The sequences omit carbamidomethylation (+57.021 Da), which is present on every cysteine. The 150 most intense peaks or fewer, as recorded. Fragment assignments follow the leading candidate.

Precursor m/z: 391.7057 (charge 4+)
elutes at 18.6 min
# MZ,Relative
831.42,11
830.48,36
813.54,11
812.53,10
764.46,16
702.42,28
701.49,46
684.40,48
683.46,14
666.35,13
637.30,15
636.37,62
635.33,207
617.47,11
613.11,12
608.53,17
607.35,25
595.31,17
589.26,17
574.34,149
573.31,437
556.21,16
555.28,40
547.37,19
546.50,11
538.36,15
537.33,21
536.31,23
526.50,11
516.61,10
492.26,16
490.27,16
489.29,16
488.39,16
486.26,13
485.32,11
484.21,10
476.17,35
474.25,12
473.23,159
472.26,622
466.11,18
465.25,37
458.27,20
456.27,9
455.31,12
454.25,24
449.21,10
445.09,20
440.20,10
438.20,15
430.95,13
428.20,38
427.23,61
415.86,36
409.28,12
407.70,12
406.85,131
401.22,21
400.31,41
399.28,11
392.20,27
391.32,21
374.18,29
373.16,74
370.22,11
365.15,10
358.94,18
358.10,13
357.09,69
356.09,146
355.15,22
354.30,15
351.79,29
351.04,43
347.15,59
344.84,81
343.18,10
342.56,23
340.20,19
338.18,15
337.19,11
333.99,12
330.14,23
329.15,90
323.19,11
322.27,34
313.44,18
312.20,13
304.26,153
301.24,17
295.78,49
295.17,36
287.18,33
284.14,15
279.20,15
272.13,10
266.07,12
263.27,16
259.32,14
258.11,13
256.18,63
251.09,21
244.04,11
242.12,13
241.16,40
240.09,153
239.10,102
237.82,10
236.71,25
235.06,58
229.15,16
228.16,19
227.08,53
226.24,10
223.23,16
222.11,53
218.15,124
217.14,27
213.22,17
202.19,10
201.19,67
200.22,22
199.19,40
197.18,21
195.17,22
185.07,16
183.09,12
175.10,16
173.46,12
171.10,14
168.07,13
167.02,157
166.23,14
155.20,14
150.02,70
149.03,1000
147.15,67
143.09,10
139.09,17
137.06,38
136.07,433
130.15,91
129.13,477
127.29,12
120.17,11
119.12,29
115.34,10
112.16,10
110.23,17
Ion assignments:
y1 +K 147.15
y2 +A 218.15
y3 +E 347.15
y4 +E 476.17
y5 +P 573.31
y7 +EK 830.48
y7^2 415.86
y8^2 +V 465.25
b2 +VR 256.18
b4 +TD 472.26
b5 +Y 635.33
y4-H2O 458.27
y5-H2O 555.28
b4-H2O 454.25
b2-NH3 or y4^2 239.10
y3-H2O or a3 329.15
y7-H2O^2 or b10^3 406.85
imm Y 136.07
b4 iso1 473.23
y5-H2O iso1 556.21
y5 iso1 574.34
b5 iso1 636.37
y7 iso1 831.42
Call: VRTDYVEKPEEAK (very high)
Mods: none; Theoretical neutral mass: 1562.7940 Da; Mass error: -0.2 ppm; Intensity explained: 38%; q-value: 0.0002; Organism: Methylorubrum extorquens; Neutral mass: 1562.794 Da; Order not shown by the fragments: V1-R2, T3-D4, E7-K8

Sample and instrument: Source organism: Methylorubrum extorquens PA1. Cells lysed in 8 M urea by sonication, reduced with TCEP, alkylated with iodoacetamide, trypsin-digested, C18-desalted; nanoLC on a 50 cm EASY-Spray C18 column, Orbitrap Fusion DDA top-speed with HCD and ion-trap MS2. The sample: strain: PA1; material: bacterial cells; setting: in planta (Arabidopsis thaliana phyllosphere). The sample was digested using trypsin. Which instrument and fragmentation? Orbitrap Fusion and HCD. Fragments were measured at unit resolution, so match them within 0.5 m/z.